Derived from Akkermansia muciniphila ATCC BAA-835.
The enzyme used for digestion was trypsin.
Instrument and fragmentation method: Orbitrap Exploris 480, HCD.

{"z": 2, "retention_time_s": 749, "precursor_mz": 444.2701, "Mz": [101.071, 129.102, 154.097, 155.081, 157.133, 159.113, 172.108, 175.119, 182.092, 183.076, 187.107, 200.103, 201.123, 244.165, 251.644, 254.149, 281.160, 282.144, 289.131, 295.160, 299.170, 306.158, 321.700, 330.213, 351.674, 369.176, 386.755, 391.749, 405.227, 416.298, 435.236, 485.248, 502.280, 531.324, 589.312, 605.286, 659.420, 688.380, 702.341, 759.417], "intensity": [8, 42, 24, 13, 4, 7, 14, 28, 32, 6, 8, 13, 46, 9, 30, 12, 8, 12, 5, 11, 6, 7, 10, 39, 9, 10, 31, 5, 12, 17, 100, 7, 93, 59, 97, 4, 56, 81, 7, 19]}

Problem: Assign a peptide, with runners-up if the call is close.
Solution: DIKDIKR (prob. 0.99)

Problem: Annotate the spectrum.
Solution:
175.119: y(1)
201.123: a(2)
321.700: y(5)-NH3 2+
330.213: y(5) 2+
386.755: y(6) 2+
416.298: y(3)
531.324: y(4)
659.420: y(5)
Further peaks fit a co-eluting peptide: QAVSPVMR [z=2] - b(2) 200.103, b(3) 299.170, y(2) 306.158, y(3) 405.227, y(4) 502.280, y(5) 589.312, y(6) 688.380, y(7) 759.417